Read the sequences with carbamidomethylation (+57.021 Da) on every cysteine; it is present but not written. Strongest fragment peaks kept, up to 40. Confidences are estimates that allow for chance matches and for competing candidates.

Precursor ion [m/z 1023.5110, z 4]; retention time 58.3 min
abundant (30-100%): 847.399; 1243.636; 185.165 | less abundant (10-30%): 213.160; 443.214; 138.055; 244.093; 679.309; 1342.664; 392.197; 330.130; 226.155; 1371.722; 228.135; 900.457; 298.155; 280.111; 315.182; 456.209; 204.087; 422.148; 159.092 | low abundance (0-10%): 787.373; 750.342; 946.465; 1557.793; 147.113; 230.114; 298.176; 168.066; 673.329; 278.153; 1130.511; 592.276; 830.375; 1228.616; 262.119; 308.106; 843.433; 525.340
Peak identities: 147.113 [y1], 278.153 [y2], 392.197 [y3], 592.276 [y5], 679.309 [y6], 750.342 [y7], 847.399 [y8], 946.465 [y9], 1243.636 [y12], 1371.722 [y13], 843.433 [y15(2+)], 213.160 [b2], 443.214 [b4], 1228.616 [b11], 1342.664 [b12], 830.375 [y8-17], 185.165 [a2], 226.155 [int(PK)], 228.135 [int(NL)], 230.114 [int(TQ)], 244.093 [int(DQ)], 262.119 [int(FN)], 280.111 [int(CF-28)], 298.176 [int(PSL)], 308.106 [int(CF)], 315.182 [int(WK)], 330.130 [int(VDD)], 422.148 [int(CFN)], 456.209 [int(PASAE)], 159.092 [immonium W]
Best match: IVDDLGPKDQFNLVCFNEEATQWKPSLVPASAENMK (0.90)
Chemical formula: C181H280N46O58S2
Precursor error: +8.1 ppm
Intensity explained: 83%
From protein: Inter-alpha-trypsin inhibitor heavy chain 4 (ITIH4, A0A3Q2H3F6)
Organism: Equus caballus
Order taken from the database: I1-V2, L5-F11, L13-T21, Q22-W23, P25-L27, A32-E33

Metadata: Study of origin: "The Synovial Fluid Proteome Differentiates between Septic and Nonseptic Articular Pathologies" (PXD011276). This sample is of Equus caballus origin. Sample conditions: material: synovial fluid; health: healthy; collection: post mortem, abattoir; extract: ProteoMiner low-abundance protein enrichment, on-bead tryptic digest. The peptides come from proteins digested with trypsin. The instrument in this experiment was Q Exactive.